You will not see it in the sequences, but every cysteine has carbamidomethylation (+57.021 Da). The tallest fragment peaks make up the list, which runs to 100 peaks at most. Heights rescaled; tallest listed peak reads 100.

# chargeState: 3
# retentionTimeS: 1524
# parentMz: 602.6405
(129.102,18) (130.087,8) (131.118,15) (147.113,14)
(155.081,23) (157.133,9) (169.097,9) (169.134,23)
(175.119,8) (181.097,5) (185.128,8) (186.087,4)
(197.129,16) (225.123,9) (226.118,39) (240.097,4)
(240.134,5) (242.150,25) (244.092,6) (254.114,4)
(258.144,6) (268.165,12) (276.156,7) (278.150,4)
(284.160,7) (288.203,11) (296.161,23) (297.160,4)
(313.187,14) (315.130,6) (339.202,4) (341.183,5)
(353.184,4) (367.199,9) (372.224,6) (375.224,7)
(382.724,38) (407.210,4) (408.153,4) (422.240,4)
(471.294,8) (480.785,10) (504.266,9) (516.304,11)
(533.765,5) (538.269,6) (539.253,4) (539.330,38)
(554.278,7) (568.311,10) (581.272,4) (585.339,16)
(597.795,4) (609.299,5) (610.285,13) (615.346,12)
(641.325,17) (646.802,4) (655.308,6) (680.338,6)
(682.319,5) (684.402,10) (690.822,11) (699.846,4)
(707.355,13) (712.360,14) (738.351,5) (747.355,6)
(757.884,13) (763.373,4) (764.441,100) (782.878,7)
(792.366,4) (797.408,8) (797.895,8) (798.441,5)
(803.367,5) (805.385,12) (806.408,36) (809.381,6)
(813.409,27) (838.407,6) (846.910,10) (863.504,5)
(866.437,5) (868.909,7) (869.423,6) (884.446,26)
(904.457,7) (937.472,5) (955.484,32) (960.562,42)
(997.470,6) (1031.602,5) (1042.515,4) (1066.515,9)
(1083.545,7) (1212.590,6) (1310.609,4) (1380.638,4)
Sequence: LQALAN[Ammonia-loss]EQAATAHEVEK
Est. probability: 70%
Also possible: something else [30%]
Fragment matches: {"129.102": "y1-18", "130.087": "y1-17", "147.113": "y1", "225.123": "b2-17", "242.150": "b2", "258.144": "y2-18", "276.156": "y2", "296.161": "b3-17", "313.187": "b3", "353.184": "ALAN[Ammonia-loss] internal", "375.224": "y3", "407.210": "y7(2+)", "504.266": "y4", "533.765": "y10-17(2+)", "597.795": "y11-18(2+)", "641.325": "y5", "655.308": "y12(2+)", "690.822": "y13(2+)", "712.360": "y6", "782.878": "y15(2+)", "813.409": "y7", "838.407": "y16-17(2+)", "846.910": "y16(2+)", "866.437": "y8-18", "884.446": "y8", "904.457": "b9-18", "937.472": "y9-18", "955.484": "y9", "1066.515": "y10-17", "1083.545": "y10", "1212.590": "y11", "1380.638": "y13"}

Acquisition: The sample derives from Mus musculus. Recorded for this sample: strain: B16F10; material: cells; genotype: stable expression of TurboID-MFN2; extract: streptavidin pull-down of biotinylated proteins. Protein digestion was performed with trypsin. The mass spectrometer used was Q Exactive, with HCD as the fragmentation method.